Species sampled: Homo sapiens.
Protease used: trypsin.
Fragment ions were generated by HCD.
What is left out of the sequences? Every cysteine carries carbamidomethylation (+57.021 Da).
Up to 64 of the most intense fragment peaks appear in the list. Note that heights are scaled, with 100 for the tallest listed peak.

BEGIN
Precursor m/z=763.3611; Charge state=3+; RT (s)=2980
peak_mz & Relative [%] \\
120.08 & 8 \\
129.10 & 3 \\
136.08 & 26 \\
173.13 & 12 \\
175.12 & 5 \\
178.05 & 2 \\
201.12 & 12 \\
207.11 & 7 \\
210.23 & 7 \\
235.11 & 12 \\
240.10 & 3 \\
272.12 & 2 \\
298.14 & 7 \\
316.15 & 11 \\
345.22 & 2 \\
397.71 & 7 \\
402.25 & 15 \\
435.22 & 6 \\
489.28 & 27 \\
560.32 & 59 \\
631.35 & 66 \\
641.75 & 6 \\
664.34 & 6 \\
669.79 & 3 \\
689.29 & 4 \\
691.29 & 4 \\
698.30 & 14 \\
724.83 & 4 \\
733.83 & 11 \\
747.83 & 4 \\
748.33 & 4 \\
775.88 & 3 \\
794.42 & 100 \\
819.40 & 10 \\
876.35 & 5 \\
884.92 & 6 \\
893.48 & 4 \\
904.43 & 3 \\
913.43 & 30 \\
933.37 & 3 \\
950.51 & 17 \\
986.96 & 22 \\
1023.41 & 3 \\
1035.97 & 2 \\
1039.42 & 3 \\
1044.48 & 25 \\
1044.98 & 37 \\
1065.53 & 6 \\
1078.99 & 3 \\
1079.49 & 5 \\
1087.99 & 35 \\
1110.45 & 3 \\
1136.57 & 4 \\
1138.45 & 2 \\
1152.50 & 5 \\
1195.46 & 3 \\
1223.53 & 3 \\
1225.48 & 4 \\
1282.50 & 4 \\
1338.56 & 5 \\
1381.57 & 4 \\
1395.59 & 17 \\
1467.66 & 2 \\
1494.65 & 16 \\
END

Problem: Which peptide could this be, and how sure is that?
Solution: {"ISDFGMSREEADGVYAASGGLR": 0.99}

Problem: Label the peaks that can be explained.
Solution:
120.08,immonium F
136.08,immonium Y
173.13,a2+
175.12,y1+
201.12,b2+
207.11,YA-CO internal
235.11,YA internal
272.12,DGV internal
298.14,b3-H2O+
316.15,b3+
345.22,y3+
397.71,y8++
402.25,y4+
489.28,y5+
560.32,y6+
631.35,y7+
669.79,b12++
689.29,b13-H2O++
698.30,b13++
747.83,b14++
748.33,b14++ 13C
775.88,y15++
794.42,y8+
819.40,y16++
884.92,y17++
893.48,y9+
904.43,y18-H2O++
913.43,y18++
950.51,y10+
986.96,y19++
1035.97,y20-NH3++
1044.48,y20++
1044.98,y20++ 13C
1065.53,y11+
1078.99,y21-H2O++
1079.49,y21-H2O++ 13C
1087.99,y21++
1136.57,y12+
1152.50,b10+
1223.53,b11+
1338.56,b12+
1395.59,b13+
1494.65,b14+

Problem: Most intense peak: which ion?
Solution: The peak at m/z 794.42 belongs to y8+, i.e. the last 8 residues (YAASGGLR), charge 1+.